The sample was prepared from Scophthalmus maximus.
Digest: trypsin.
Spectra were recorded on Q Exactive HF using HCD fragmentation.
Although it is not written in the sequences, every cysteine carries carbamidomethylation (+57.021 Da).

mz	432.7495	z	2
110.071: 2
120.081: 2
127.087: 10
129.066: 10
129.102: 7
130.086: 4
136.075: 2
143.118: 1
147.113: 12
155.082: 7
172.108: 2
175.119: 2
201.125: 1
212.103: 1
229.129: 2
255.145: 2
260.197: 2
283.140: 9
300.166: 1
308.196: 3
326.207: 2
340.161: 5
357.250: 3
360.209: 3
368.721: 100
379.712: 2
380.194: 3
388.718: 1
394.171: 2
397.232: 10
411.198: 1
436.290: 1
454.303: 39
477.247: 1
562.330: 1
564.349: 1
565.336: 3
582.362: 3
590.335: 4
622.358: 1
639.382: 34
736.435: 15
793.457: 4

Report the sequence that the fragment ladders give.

The uncharged mass of the precursor at m/z 432.7495 (2+) is 863.484 Da.

Take water plus a proton (19.018) as the start and read the y series from the C-terminus:
y1 147.113: +128.095 = K
y2 260.197: +113.084 = L/I
y3 357.250: +97.053 = P
y4 454.303: +97.053 = P
y5 582.362: +128.059 = Q
y6 639.382: +57.020 = G
y7 736.435: +97.053 = P
y8 793.457: +57.022 = G
Intact peptide (MH+) less the final y ion: 71.03 = A

In the b series, reading runs from the N-terminus and begins at a proton (1.007):
b ion 129.066: +128.059 = a gap that may be Q, or A + G (this step gives no order)
b ion 283.140: +154.074 = a gap that may be G + P (this step gives no order)
b ion 411.198: +128.058 = Q

The match is the peptide AGPGQPPIK. Its calculated mass is 863.487 Da. The masses do not tell L from I, so that choice is not read from the ladders.

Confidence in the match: almost certain, 99%
Labelled peaks: internal GP-CO at 127.087 | b2+ at 129.066 | y1-H2O+ at 129.102 | y1-NH3+ at 130.086 | y1+ at 147.113 | internal GP at 155.082 | internal GPG at 212.103 | a4+ at 255.145 | y2+ at 260.197 | b4+ at 283.140 | internal PPI at 308.196 | internal GPGQ at 340.161 | y3+ at 357.250 | y7-NH3++ at 360.209 | y7++ at 368.721 | internal PGQP at 380.194 | y8-NH3++ at 388.718 | b5-NH3+ at 394.171 | y8++ at 397.232 | b5+ at 411.198 | y4-H2O+ at 436.290 | y4+ at 454.303 | internal PGQPP at 477.247 | y5-NH3+ at 565.336 | y5+ at 582.362 | y6-NH3+ at 622.358 | y6+ at 639.382 | y7+ at 736.435 | y8+ at 793.457